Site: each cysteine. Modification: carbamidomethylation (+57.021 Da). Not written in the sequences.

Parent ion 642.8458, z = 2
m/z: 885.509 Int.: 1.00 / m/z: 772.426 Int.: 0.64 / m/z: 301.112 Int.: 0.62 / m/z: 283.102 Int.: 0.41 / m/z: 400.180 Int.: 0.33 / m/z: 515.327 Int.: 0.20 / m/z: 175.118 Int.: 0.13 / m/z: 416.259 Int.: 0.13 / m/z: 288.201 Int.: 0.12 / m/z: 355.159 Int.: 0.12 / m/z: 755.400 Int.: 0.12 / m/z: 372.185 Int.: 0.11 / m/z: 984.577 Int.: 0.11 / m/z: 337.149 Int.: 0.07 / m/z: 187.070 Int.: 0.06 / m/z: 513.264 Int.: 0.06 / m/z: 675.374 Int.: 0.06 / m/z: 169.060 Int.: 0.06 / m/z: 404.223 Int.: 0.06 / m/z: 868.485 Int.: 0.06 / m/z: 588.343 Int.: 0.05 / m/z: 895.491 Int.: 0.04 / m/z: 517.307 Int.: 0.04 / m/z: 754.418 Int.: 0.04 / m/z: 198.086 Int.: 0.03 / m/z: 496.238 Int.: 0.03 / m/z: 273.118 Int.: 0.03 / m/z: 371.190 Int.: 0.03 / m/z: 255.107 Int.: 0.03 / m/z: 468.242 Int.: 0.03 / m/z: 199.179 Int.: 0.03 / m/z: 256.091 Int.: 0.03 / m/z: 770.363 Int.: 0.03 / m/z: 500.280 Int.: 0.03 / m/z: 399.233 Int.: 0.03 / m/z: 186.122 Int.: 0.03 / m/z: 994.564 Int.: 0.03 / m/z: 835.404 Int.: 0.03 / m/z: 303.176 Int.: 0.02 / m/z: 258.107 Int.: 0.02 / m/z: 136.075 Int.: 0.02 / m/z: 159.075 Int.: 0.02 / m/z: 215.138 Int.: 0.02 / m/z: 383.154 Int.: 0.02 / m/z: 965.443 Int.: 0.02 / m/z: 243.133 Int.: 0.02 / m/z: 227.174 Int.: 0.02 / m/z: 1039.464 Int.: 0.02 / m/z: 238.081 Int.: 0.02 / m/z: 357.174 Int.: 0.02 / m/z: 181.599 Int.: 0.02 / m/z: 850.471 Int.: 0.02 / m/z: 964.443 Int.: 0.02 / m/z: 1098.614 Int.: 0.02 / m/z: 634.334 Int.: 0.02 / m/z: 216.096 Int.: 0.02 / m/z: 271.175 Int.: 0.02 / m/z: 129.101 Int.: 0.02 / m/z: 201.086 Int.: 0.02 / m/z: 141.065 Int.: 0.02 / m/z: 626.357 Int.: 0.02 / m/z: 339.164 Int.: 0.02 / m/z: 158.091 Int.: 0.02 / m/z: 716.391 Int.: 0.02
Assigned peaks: 158.091 (y1-NH3) | 159.075 (a2) | 169.060 (b2-H2O) | 175.118 (y1) | 187.070 (b2) | 198.086 (int TN-H2O) | 216.096 (int TN) | 258.107 (int QE) | 271.175 (y2-NH3) | 273.118 (a3) | 283.102 (b3-H2O) | 288.201 (y2) | 301.112 (b3) | 339.164 (int QEV-H2O) | 357.174 (int QEV) | 371.190 (int LQE) | 372.185 (a4) | 383.154 (b4-NH3) | 399.233 (y3-NH3) | 400.180 (b4) | 416.259 (y3) | 496.238 (b5-NH3) | 513.264 (b5) | 515.327 (y4) | 626.357 (y5-H2O) | 634.334 (prec-NH3²⁺) | 754.418 (y6-H2O) | 755.400 (y6-NH3) | 770.363 (b7) | 772.426 (y6) | 868.485 (y7-NH3) | 885.509 (y7) | 984.577 (y8) | 1098.614 (y9)
Call: [Formyl]-GTNVLQEVQLR
Estimated probability: 75%
Close rivals: GT[Formyl]NVLQEVQLR - 10%
The fragments leave the site open.
Protein match: Cathepsin G (Ctsg, P28293)
Organism: Mus musculus

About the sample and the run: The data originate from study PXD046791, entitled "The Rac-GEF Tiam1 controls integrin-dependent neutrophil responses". Sample origin: Mus musculus. Peptides were produced with trypsin as the protease. For these measurements the instrument was Orbitrap Fusion Lumos and fragmentation was done by HCD.